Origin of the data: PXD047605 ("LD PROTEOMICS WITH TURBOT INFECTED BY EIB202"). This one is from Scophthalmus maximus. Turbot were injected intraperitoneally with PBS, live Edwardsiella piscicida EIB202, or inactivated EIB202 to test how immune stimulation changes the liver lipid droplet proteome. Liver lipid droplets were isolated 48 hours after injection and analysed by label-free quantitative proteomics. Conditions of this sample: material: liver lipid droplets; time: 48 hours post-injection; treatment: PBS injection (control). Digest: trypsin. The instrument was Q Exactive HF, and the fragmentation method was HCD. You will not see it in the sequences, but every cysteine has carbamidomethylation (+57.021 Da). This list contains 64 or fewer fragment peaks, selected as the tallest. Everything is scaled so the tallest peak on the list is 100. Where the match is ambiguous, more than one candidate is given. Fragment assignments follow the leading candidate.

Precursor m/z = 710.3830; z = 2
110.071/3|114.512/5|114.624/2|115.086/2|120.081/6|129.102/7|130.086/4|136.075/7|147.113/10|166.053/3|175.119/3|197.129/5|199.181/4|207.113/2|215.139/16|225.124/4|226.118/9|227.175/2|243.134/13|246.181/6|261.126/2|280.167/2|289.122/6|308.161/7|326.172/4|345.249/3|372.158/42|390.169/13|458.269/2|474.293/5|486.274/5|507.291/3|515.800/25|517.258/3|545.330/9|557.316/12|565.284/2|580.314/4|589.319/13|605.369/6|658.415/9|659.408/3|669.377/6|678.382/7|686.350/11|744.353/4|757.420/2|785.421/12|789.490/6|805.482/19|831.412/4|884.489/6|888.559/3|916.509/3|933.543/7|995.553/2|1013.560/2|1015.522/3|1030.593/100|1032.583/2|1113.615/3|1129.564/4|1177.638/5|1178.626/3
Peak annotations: 147.11 [y1 +K], 246.18 [y2 +V], 345.25 [y3 +V], 474.29 [y4 +E], 545.33 [y5 +A], 658.42 [y6 +L], 805.48 [y7 +F], 933.54 [y8 +Q], 1030.59 [y9 +P], 515.80 [y9(2+)], 1177.64 [y10 +M[Oxidation]], 589.32 [y10(2+)], 243.13 [b2 +EI], 390.17 [b3 +M[Oxidation]], 129.10 [y1-H2O], 130.09 [y1-NH3], 916.51 [y8-NH3], 458.27 [y8-H2O(2+)], 1013.56 [y9-NH3], 507.29 [y9-NH3(2+)], 557.32 [y10-CH4SO(2+)], 580.31 [y10-H2O(2+)], 225.12 [b2-H2O], 326.17 [b3-CH4SO], 372.16 [b3-H2O], 215.14 [a2], 678.38 [precursor-CH4SO(2+)], 226.12 [int. PQ], 261.13 [int. IM[Oxidation]], 486.27 [int. PQFL], 686.35 [int. PQFLAE], 120.08 [F immonium]
Suggested sequence: EIM[Oxidation]PQFLAEVVK
Assignment confidence: confident
Not ruled out: none in contention
Modifications: oxidation on M3; Molecular formula: C65H106N14O19S; Calculated mass: 1418.7479 Da; Precursor mass error: +2.5 ppm; Matched intensity: 75%; Neutral mass: 1418.751 Da